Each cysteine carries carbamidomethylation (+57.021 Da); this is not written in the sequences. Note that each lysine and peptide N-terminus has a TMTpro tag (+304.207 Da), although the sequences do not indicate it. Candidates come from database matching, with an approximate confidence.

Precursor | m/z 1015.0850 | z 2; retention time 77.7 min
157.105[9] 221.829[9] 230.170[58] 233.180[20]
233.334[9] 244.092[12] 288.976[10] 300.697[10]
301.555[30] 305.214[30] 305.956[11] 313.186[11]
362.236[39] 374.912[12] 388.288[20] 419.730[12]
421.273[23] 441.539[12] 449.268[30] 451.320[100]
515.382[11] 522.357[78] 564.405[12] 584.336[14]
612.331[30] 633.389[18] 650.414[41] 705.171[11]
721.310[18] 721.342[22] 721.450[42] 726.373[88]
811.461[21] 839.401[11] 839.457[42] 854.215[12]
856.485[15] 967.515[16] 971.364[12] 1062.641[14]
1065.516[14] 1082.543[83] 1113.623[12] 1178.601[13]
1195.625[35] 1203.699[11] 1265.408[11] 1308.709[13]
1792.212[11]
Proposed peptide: GSYNLQDLLAQAK
How sure: 99%
Mods: only the fixed ones
Molecular formula: C78[13C]14H151N19[15N]4O27
Theoretical neutral mass: 2028.1501 Da
Precursor error: +2.6 ppm
Explained intensity: 67%
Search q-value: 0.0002
From protein: Angiotensinogen (Agt, P01015)
Position in protein: 379-391
Species: Rattus norvegicus
Residues the ladder does not order: none
Explained peaks: {"y1": 451.320, "y2": 522.357, "y3": 650.414, "y4": 721.450, "y7": 1062.641, "b1": 362.236, "b2": 449.268, "b3": 612.331, "b4": 726.373, "b5": 839.457, "b6": 967.515, "b7": 1082.543, "b8": 1195.625, "b9": 1308.709, "y3-NH3": 633.389, "b7-NH3": 1065.516, "b8-NH3": 1178.601, "a2": 421.273, "a3": 584.336, "a5": 811.461, "internal QD": 244.092, "internal LAQ": 313.186, "tag ion": 305.214}

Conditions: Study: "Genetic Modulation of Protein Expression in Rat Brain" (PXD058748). Source species: Rattus norvegicus. Experimental condition: material: whole brain. Protein cleavage by trypsin. Acquired on Orbitrap Fusion with HCD.